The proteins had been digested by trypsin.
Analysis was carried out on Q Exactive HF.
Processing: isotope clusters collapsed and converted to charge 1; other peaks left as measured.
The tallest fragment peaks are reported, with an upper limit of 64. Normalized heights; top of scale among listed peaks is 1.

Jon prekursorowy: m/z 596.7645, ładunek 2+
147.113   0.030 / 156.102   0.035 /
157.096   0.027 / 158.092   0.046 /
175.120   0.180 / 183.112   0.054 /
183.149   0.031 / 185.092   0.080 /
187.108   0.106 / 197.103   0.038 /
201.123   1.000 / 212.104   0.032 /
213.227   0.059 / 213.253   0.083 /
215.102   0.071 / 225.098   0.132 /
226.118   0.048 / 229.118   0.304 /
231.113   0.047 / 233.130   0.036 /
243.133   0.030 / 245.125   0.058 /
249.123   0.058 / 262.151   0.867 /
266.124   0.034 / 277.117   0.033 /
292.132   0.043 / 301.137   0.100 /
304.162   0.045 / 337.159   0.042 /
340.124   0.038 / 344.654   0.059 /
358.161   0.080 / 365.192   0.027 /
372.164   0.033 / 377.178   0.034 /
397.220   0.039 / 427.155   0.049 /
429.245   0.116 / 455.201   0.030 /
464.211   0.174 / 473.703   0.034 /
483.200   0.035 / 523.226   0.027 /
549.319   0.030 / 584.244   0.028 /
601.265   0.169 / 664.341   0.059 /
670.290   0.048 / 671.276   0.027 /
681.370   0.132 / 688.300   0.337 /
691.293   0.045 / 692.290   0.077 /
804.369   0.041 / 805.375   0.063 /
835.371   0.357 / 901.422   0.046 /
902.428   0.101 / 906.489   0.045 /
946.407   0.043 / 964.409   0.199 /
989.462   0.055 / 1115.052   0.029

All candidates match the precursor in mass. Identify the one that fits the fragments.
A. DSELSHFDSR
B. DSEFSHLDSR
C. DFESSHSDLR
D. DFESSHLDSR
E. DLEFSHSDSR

E, peptide DLEFSHSDSR. Compare the matched b and y ions: 3 for A, 3 for B, 1 for C, 3 for D and 12 for E.

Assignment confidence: 99%
Labelled peaks:
y1-NH3+: 158.09
y1+: 175.12
internal SH-CO: 197.10
a2+: 201.12
internal SH: 225.10
b2+: 229.12
internal LE: 243.13
y2-NH3+: 245.13
internal EF-CO: 249.12
y2+: 262.15
internal EF: 277.12
y5-H2O++: 292.13
y5++: 301.14
internal HSD: 340.12
y6++: 344.65
b3+: 358.16
internal FSH: 372.16
y3+: 377.18
internal SHSD: 427.16
y4+: 464.21
y8-H2O++: 473.70
y5-NH3+: 584.24
y5+: 601.27
y6-H2O+: 670.29
y6-NH3+: 671.28
y6+: 688.30
y7+: 835.37
y8-H2O+: 946.41
y8+: 964.41